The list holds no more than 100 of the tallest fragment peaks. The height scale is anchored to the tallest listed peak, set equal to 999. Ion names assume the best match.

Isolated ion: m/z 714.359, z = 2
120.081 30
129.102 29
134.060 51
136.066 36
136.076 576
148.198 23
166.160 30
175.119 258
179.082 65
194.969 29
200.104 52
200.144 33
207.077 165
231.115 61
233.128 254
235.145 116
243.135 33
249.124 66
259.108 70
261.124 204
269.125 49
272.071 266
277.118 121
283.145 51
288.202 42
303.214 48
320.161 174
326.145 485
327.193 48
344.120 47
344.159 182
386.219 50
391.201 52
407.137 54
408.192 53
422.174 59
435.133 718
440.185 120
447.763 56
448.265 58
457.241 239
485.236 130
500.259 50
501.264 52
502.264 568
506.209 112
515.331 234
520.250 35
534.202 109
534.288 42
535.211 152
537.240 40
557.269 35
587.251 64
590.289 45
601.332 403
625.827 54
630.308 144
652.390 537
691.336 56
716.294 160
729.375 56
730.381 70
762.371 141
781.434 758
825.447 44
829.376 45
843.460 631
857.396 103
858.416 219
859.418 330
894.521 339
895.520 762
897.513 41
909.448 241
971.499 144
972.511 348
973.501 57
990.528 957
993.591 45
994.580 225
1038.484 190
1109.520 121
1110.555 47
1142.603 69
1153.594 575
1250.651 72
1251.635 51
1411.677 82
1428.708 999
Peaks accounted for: imm Y at 136.076, y(1) at 175.119, b(2) at 272.071, y(2) at 288.202, a(3) at 407.137, b(3) at 435.133, y(7)++ at 447.763, y(7)++ 13C at 448.265, a(4) at 506.209, y(4) at 515.331, b(4) at 534.202, y(5) at 652.390, y(6) at 781.434, y(7) at 894.521, y(8) at 993.591
Proposed sequence: (-17.03)-QC(+57.02)YVLEHNLLR
Match probability: 0.99
Mods: cyclisation to pyroglutamate on the N-terminus and carbamidomethylation on C2 | Matched intensity: 26% | Protein match: Sulfide:quinone oxidoreductase, mitochondrial (LOC113494746, A0A7E5VLC4) | Residues: 351-361

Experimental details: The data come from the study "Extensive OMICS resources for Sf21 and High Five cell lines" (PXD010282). Organisms in this study: Spodoptera frugiperda and Trichoplusia ni. Proteolytic enzyme: trypsin. Where isotope peaks gave a fragment's charge, it was converted to its singly charged m/z.